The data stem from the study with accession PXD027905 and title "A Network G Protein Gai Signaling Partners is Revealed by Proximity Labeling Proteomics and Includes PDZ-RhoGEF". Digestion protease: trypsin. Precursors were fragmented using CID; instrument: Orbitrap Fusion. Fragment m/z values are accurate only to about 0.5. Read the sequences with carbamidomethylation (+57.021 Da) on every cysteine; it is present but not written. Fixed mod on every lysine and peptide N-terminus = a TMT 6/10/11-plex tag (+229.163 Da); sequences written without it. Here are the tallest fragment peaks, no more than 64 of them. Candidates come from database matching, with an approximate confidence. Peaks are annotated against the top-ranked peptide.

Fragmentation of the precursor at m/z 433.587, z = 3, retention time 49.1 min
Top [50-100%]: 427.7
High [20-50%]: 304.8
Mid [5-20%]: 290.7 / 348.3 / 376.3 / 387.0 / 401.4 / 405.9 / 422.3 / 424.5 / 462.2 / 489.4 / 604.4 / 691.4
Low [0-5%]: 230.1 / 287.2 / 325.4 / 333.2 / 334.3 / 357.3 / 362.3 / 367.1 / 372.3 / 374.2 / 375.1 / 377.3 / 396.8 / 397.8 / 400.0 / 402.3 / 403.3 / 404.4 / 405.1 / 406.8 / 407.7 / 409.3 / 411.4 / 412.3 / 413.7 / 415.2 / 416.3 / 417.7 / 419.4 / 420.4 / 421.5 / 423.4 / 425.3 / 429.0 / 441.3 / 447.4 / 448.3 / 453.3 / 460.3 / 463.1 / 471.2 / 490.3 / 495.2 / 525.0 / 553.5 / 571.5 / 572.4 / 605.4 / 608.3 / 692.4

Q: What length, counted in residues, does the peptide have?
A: It contains 8 residues.

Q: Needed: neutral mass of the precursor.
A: Computed: 1297.739 Da. Method: (m/z − 1.00728) × 3.

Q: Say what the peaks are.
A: y1 (376.3), y2 (489.4), y3 (604.4), y4 (691.4), b1 (287.2), b2 (374.2), b4 (608.3), b4^2 (304.8), b5^2 (348.3), b7^2 (462.2), b6^2 or y5-18^2 (405.9), prec-18^3 (427.7), y1+i (377.3), y2+i (490.3), y3+i (605.4), y4+i (692.4)

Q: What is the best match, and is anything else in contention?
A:
1) GSPHSDLK (99%)

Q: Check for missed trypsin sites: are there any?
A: It has none.

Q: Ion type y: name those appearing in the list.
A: y1, y2, y3 and y4.

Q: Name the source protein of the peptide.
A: Nuclear receptor corepressor 1 (NCOR1, O75376), residues 1280 to 1287.

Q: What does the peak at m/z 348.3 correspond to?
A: The peak at m/z 348.3 comes from b5^2, that is, the first 5 residues (GSPHS), charge 2+.